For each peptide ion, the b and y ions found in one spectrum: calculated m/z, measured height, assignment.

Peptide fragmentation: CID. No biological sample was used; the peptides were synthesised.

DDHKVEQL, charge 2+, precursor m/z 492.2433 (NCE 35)
231.061,3% "b2"
260.160,8% "y2"
308.687,1% "y5^2"
362.667,5% "b6^2"
368.120,24% "b3"
377.216,100% "y6^2"
389.203,4% "y3"
426.696,53% "b7^2"
434.730,42% "y7^2"
496.215,3% "b4"
595.283,15% "b5"
616.366,23% "y5"
724.326,26% "b6"
753.425,8% "y6"
852.385,7% "b7"

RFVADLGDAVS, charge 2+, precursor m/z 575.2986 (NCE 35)
391.182,1% "y4"
437.725,1% "b8^2"
473.243,17% "b9^2"
474.282,11% "b4"
522.777,100% "b10^2"
589.309,1% "b5"
702.393,2% "b6"
874.442,2% "b8"
945.479,24% "b9"

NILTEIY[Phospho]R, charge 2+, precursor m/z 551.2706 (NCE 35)
175.119,1% "y1"
228.134,27% "b2"
341.218,28% "b3"
418.149,13% "y2"
437.707,7% "y6^2"
442.266,12% "b4"
494.249,5% "y7^2"
531.233,16% "y3"
571.309,4% "b5"
660.275,12% "y4"
684.393,5% "b6"
761.323,67% "y5"
874.407,100% "y6"
927.422,2% "b7"

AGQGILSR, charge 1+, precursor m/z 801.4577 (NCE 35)
257.124,22% "b3"
262.151,18% "y2"
314.146,75% "b4"
375.235,40% "y3"
427.230,90% "b5"
488.319,27% "y4"
540.314,58% "b6"
545.341,100% "y5"
627.346,43% "b7"
673.399,52% "y6"
730.421,20% "y7"

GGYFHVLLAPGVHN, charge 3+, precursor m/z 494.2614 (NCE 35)
213.608,1% "y4^2"
262.135,74% "y5^2"
270.120,1% "y2"
297.653,11% "y6^2"
354.195,3% "y7^2"
369.188,1% "y3"
387.700,12% "b7^2"
410.737,1% "y8^2"
425.182,4% "b4"
426.210,8% "y4"
444.242,17% "b8^2"
479.761,99% "b9^2"
523.262,100% "y5"
528.287,7% "b10^2"
556.798,2% "b11^2"
562.241,2% "b5"
594.299,15% "y6"
602.335,7% "y11^2"
606.332,2% "b12^2"
674.862,4% "b13^2"
683.867,5% "y12^2"
707.383,9% "y7"
774.393,5% "b7"
887.477,8% "b8"
958.515,26% "b9"

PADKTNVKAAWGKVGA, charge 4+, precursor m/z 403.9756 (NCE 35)
147.076,2% "y2"
169.097,3% "b2"
216.134,1% "y5^2"
246.145,2% "y3"
257.137,2% "b5^2"
284.124,4% "b3"
285.496,3% "b8^3"
309.174,6% "y6^2"
329.531,1% "y10^3"
332.854,10% "b10^3"
344.692,2% "y7^2"
363.693,2% "b7^2"
367.545,1% "y11^3"
374.240,4% "y4"
380.211,12% "y8^2"
394.880,40% "b11^3"
412.219,6% "b4"
427.740,7% "b8^2"
431.261,35% "y5"
444.259,14% "y9^2"
456.586,6% "b13^3"
463.259,5% "b9^2"
482.268,32% "y14^3"
489.609,7% "b14^3"
493.793,6% "y10^2"
498.777,8% "b10^2"
505.947,100% "y15^3"
508.616,8% "b15^3"
513.267,4% "b5"
550.814,8% "y11^2"
601.338,9% "y12^2"
617.341,14% "y6"
620.328,3% "b12^2"
665.385,2% "y13^2"
684.375,2% "b13^2"
688.378,3% "y7"
726.378,2% "b7"
759.415,3% "y8"

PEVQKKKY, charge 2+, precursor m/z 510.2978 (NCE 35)
182.081,2% "y1"
227.103,17% "b2"
310.176,10% "y2"
326.171,4% "b3"
347.716,2% "y5^2"
355.713,1% "b6^2"
397.250,9% "y6^2"
419.761,100% "b7^2"
438.271,7% "y3"
454.230,9% "b4"
461.771,5% "y7^2"
566.366,5% "y4"
582.325,9% "b5"
694.425,7% "y5"
710.420,15% "b6"
793.493,19% "y6"
838.515,2% "b7"
922.536,2% "y7"

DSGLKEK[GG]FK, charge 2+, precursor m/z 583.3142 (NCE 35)
251.137,1% "b5^2"
260.088,8% "b3"
294.181,6% "y2"
315.658,1% "b6^2"
373.172,5% "b4"
397.232,8% "y5^2"
436.727,2% "b7^2"
453.774,9% "y6^2"
482.285,26% "y7^2"
501.267,8% "b5"
510.261,7% "b8^2"
525.801,100% "y8^2"
536.319,15% "y3"
630.309,7% "b6"
665.362,27% "y4"
793.457,24% "y5"
872.447,8% "b7"
906.541,8% "y6"
963.562,3% "y7"
1019.516,22% "b8"

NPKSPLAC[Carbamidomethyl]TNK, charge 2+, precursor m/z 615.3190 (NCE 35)
340.198,7% "b3"
427.230,10% "b4"
509.771,100% "y9^2"
522.234,7% "y4"
542.266,7% "b10^2"
558.298,34% "y10^2"
593.271,14% "y5"
708.404,3% "b7"
803.408,55% "y7"
890.440,62% "y8"
1018.535,7% "y9"

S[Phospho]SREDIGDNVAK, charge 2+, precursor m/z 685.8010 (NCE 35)
218.150,2% "y2"
411.139,4% "b3"
431.261,29% "y4"
470.674,1% "b8^2"
540.181,4% "b4"
546.288,2% "y5"
558.786,11% "y10^2"
577.230,2% "b10^2"
602.302,100% "y11^2"
603.310,6% "y6"
612.748,3% "b11^2"
655.208,16% "b5"
716.394,25% "y7"
768.292,5% "b6"
831.421,4% "y8"
940.341,11% "b8"
960.463,5% "y9"
1054.384,1% "b9"
1153.452,4% "b10"
1224.489,4% "b11"